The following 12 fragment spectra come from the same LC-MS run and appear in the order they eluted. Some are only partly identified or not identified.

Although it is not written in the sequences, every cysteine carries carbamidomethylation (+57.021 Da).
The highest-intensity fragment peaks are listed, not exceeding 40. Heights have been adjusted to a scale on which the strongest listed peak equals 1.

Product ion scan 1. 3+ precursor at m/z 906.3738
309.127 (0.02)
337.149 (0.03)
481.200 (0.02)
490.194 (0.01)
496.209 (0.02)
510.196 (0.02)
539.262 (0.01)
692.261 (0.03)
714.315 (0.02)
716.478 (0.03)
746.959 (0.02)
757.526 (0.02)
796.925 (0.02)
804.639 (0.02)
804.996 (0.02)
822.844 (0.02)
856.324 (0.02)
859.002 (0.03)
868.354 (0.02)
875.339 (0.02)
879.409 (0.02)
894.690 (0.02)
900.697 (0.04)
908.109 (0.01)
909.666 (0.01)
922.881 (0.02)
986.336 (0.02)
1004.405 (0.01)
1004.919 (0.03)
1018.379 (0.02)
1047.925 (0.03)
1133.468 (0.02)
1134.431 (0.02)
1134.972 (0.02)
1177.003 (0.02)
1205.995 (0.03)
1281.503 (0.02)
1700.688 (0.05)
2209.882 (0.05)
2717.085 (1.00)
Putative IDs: unassigned
Observed mass: 2716.100 Da

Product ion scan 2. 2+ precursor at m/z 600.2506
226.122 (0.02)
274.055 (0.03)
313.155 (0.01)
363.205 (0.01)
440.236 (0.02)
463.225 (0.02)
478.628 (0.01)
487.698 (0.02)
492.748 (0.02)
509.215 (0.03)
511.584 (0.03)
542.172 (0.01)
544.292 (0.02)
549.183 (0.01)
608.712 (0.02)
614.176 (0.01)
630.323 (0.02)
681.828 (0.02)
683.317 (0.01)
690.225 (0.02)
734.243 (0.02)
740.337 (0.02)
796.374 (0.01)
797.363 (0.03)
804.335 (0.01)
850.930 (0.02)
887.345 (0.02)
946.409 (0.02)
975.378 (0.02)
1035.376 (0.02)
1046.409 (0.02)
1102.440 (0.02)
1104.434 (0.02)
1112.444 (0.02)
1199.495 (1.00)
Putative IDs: no peptide assigned
Observed mass: 1198.487 Da

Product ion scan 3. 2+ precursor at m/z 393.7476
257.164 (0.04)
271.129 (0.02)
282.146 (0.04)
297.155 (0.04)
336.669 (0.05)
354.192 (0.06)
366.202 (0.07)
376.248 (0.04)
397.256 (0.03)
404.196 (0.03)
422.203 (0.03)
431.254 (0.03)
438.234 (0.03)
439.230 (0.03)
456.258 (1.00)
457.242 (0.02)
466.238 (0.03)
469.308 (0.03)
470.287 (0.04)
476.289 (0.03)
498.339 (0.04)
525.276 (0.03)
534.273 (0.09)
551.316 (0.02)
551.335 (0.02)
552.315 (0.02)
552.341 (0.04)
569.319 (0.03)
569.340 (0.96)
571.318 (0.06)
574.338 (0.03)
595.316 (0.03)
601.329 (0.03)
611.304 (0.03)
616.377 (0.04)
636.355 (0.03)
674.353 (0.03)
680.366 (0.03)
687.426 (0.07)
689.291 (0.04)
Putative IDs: no reliable match
Observed mass: 785.481 Da

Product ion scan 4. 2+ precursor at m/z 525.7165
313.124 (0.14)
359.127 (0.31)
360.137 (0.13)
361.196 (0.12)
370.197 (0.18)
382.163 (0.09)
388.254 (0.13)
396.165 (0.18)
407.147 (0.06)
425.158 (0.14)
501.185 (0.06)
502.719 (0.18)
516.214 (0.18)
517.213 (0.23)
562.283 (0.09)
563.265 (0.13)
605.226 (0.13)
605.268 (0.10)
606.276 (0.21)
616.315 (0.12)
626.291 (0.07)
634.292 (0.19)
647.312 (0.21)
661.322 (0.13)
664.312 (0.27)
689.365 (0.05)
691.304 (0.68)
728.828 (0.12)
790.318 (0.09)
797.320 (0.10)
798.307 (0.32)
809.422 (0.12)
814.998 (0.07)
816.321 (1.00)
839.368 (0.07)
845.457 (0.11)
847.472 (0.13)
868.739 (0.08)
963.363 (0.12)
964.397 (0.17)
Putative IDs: no peptide assigned
Observed mass: 1049.418 Da

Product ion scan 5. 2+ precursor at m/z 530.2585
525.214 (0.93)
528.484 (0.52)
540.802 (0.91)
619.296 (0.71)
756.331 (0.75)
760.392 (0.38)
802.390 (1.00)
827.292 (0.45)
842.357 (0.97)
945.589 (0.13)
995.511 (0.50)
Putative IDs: unassigned
Observed mass: 1058.502 Da

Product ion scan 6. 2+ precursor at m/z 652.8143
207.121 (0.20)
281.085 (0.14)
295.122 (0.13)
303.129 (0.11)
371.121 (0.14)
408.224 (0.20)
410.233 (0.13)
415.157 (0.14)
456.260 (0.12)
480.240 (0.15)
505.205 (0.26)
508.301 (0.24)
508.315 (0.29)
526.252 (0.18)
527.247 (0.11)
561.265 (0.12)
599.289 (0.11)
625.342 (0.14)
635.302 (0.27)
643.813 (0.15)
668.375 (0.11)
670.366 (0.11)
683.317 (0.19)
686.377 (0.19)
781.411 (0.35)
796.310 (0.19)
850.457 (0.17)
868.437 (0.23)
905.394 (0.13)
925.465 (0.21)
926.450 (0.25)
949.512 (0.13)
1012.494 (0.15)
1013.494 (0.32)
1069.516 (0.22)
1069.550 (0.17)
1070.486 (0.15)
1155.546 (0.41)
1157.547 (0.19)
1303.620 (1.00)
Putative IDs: unidentified
Observed mass: 1303.614 Da

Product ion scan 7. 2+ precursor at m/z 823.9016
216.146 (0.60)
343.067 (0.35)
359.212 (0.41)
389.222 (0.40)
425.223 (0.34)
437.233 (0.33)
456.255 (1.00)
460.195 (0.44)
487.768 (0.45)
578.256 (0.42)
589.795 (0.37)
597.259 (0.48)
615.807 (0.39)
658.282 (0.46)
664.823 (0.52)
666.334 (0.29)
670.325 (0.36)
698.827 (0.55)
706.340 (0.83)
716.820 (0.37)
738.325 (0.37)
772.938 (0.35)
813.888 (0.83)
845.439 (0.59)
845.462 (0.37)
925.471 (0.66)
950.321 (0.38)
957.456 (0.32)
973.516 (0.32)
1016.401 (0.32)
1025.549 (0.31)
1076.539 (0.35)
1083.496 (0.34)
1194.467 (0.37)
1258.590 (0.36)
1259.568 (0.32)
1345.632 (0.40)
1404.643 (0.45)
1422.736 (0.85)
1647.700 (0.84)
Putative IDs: no reliable match
Observed mass: 1645.789 Da

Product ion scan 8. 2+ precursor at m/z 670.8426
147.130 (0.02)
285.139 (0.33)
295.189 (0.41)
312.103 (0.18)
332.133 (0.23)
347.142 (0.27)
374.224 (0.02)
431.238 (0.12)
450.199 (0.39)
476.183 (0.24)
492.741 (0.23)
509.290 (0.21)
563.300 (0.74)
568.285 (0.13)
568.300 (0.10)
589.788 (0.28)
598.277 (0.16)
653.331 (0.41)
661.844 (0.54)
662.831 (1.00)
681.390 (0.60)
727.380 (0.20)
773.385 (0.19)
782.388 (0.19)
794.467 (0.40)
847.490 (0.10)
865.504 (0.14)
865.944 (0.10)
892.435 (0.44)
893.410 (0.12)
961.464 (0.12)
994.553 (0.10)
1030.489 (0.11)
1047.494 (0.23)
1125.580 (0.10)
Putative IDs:
#1 QSMEALIHHFK, 99%
Theoretical neutral mass: 1339.6707 Da
Observed mass: 1339.671 Da
Fragment annotation:
147.130 (0.02) unassigned
285.139 (0.33) unassigned
295.189 (0.41) unassigned
312.103 (0.18) unassigned
332.133 (0.23) unassigned
347.142 (0.27) b3
374.224 (0.02) unassigned
431.238 (0.12) y3
450.199 (0.39) unassigned
476.183 (0.24) b4
492.741 (0.23) unassigned
509.290 (0.21) unassigned
563.300 (0.74) y9(2+)
568.285 (0.13) unassigned
568.300 (0.10) y4
589.788 (0.28) unassigned
598.277 (0.16) unassigned
653.331 (0.41) unassigned
661.844 (0.54) parent-18(2+)
662.831 (1.00) unassigned
681.390 (0.60) y5
727.380 (0.20) unassigned
773.385 (0.19) b7
782.388 (0.19) unassigned
794.467 (0.40) y6
847.490 (0.10) unassigned
865.504 (0.14) y7
865.944 (0.10) unassigned
892.435 (0.44) b8-18
893.410 (0.12) b8-17
961.464 (0.12) unassigned
994.553 (0.10) y8
1030.489 (0.11) b9-17
1047.494 (0.23) b9
1125.580 (0.10) y9

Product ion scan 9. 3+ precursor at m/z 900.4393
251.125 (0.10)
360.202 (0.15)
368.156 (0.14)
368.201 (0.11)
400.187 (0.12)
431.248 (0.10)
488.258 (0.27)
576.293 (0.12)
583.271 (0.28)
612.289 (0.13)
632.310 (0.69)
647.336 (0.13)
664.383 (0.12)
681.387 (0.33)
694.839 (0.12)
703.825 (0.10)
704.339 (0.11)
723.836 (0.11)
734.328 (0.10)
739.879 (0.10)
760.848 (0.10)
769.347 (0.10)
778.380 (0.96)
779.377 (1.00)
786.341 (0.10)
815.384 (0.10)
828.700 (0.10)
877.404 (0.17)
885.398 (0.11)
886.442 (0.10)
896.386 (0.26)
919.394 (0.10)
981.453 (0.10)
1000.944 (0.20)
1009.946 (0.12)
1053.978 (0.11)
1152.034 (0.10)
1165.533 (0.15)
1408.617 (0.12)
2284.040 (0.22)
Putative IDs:
#1 LLGNPVSPSGAEGGGPSGPSAMFGSGAGAGR, 90%
Theoretical neutral mass: 2698.2769 Da
Observed mass: 2698.296 Da
Fragment annotation:
251.125 (0.10) unassigned
360.202 (0.15) y4
368.156 (0.14) unassigned
368.201 (0.11) unassigned
400.187 (0.12) unassigned
431.248 (0.10) unassigned
488.258 (0.27) y6
576.293 (0.12) unassigned
583.271 (0.28) y13(2+)
612.289 (0.13) unassigned
632.310 (0.69) y8
647.336 (0.13) unassigned
664.383 (0.12) unassigned
681.387 (0.33) b7
694.839 (0.12) unassigned
703.825 (0.10) y16(2+)
704.339 (0.11) unassigned
723.836 (0.11) unassigned
734.328 (0.10) unassigned
739.879 (0.10) unassigned
760.848 (0.10) y18(2+)
769.347 (0.10) unassigned
778.380 (0.96) unassigned
779.377 (1.00) y9
786.341 (0.10) unassigned
815.384 (0.10) unassigned
828.700 (0.10) unassigned
877.404 (0.17) unassigned
885.398 (0.11) unassigned
886.442 (0.10) unassigned
896.386 (0.26) unassigned
919.394 (0.10) unassigned
981.453 (0.10) y11
1000.944 (0.20) y24-18(2+)
1009.946 (0.12) y24(2+)
1053.978 (0.11) unassigned
1152.034 (0.10) unassigned
1165.533 (0.15) y13
1408.617 (0.12) unassigned
2284.040 (0.22) y27-18

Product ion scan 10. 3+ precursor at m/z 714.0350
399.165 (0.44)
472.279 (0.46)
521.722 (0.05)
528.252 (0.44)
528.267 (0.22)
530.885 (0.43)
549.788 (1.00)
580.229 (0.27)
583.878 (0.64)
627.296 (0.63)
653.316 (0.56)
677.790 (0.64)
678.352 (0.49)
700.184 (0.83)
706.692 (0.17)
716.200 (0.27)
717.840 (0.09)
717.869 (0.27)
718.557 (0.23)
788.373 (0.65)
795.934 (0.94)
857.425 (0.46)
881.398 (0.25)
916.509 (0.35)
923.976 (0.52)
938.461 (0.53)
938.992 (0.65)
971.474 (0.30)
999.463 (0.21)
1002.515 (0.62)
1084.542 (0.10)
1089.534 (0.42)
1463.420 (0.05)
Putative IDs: no peptide assigned
Observed mass: 2139.083 Da

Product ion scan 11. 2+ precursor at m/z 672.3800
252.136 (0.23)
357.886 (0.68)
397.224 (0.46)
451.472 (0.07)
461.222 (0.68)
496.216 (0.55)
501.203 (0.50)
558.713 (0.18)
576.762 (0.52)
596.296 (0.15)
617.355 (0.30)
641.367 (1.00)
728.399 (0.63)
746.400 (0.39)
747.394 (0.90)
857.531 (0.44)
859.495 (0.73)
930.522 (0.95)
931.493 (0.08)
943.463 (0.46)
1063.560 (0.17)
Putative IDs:
#1 ATLQALEDTLLR, 90%
Theoretical neutral mass: 1342.7456 Da
Observed mass: 1342.745 Da
Fragment annotation:
252.136 (0.23) unassigned
357.886 (0.68) unassigned
397.224 (0.46) unassigned
451.472 (0.07) unassigned
461.222 (0.68) unassigned
496.216 (0.55) unassigned
501.203 (0.50) unassigned
558.713 (0.18) unassigned
576.762 (0.52) unassigned
596.296 (0.15) unassigned
617.355 (0.30) y5
641.367 (1.00) unassigned
728.399 (0.63) y6-18
746.400 (0.39) y6
747.394 (0.90) unassigned
857.531 (0.44) unassigned
859.495 (0.73) y7
930.522 (0.95) y8
931.493 (0.08) unassigned
943.463 (0.46) b9
1063.560 (0.17) unassigned

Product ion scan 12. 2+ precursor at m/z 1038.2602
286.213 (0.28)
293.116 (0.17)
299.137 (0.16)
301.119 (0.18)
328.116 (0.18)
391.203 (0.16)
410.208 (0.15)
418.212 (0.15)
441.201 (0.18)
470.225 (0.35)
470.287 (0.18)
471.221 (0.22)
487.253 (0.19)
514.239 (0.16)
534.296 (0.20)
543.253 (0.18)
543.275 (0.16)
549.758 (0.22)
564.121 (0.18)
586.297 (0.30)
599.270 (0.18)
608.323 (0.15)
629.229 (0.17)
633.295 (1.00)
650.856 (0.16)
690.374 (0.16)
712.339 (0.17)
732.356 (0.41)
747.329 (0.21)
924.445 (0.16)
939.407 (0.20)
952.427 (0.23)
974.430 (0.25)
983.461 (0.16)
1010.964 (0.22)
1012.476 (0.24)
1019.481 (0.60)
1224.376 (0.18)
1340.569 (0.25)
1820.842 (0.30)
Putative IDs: no peptide assigned
Observed mass: 2074.506 Da

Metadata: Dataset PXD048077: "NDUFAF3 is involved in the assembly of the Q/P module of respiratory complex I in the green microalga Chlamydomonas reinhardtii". The sample was sourced from Chlamydomonas reinhardtii. Sample conditions: material: purified mitochondria; extract: immunoprecipitation eluate. Protein cleavage by trypsin. The spectra were recorded on Q Exactive.